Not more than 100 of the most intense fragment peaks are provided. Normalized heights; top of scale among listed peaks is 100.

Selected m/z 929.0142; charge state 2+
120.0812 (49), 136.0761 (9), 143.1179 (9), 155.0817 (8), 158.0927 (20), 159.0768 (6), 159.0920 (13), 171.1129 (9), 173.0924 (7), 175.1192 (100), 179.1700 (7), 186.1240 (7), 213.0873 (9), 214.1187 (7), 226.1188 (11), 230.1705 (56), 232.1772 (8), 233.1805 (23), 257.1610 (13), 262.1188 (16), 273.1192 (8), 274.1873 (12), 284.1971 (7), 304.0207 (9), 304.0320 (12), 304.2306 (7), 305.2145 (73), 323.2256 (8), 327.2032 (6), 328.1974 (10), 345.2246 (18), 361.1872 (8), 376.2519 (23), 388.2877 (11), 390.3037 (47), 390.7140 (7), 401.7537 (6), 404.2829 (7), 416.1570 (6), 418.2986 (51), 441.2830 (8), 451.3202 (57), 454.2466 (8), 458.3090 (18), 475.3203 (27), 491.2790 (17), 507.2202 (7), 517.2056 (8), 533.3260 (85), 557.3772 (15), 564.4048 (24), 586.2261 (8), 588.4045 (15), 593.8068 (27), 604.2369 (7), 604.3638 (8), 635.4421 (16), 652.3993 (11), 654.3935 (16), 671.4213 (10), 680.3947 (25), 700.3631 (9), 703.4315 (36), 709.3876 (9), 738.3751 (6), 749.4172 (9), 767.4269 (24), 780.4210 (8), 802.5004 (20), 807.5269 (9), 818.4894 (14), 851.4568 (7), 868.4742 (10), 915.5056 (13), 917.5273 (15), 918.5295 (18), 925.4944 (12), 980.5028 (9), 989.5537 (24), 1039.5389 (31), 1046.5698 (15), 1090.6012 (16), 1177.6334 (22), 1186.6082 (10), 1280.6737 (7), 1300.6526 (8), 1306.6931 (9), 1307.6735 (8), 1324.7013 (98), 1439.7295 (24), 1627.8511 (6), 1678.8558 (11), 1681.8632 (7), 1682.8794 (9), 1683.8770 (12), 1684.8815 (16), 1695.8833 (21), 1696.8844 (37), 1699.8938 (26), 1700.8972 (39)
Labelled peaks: 175.1192 -> y1 +R, 274.1873 -> y2 +V, 345.2246 -> y3 +A, 458.3090 -> y4 +L, 557.3772 -> y5 +V, 671.4213 -> y6 +N, 818.4894 -> y7 +F, 989.5537 -> y9 +GN, 1090.6012 -> y10 +T, 1177.6334 -> y11 +S, 1324.7013 -> y12 +F, 1439.7295 -> y13 +D, 418.2986 -> b1 +[+304.2071]-L, 533.3260 -> b2 +D, 680.3947 -> b3 +F, 767.4269 -> b4 +S, 868.4742 -> b5 +T, 925.4944 -> b6 +G, 1039.5389 -> b7 +N, 1186.6082 -> b8 +F, 1300.6526 -> b9 +N, 158.0927 -> y1-NH3, 257.1610 -> y2-NH3, 328.1974 -> y3-NH3, 441.2830 -> y4-NH3, 654.3935 -> y6-NH3, 915.5056 -> y8-NH3, 1306.6931 -> y12-H2O, 1307.6735 -> y12-NH3, 749.4172 -> b4-H2O, 390.3037 -> a1, 652.3993 -> a3, 143.1179 -> AV-CO internal, 159.0768 -> TG internal, 171.1129 -> AV internal, 186.1240 -> NV-CO internal, 214.1187 -> NV internal, 262.1188 -> NF internal, 273.1192 -> TGN internal, 284.1971 -> VLA internal, 327.2032 -> NVL internal, 361.1872 -> FNV internal, 120.0812 -> F immonium, 305.2145 -> intact tag
Candidate sequences:
  [+304.2071]-LDFSTGNFNVLAVR (very high, 99%)
Modified residues: a TMTpro tag on the N-terminus; Formula: C78[13C]7H134N20[15N]2O24; Mass error: +1.2 ppm; Explained intensity: 55%; Backbone bonds with an ion: 13 of 13; Precursor neutral mass: 1856.014 Da

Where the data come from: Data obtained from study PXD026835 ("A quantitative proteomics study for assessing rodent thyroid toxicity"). The sample was sourced from Rattus norvegicus. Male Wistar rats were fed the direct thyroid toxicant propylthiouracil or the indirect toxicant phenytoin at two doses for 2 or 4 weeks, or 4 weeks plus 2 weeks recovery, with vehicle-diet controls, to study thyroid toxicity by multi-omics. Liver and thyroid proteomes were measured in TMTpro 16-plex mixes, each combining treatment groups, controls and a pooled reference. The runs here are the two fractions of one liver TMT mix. The sample: strain: Wistar (RjHan:WI), male; material: liver; fraction: 1. Enzymatic digestion was performed using trypsin. Which instrument and fragmentation? Q Exactive HF and HCD.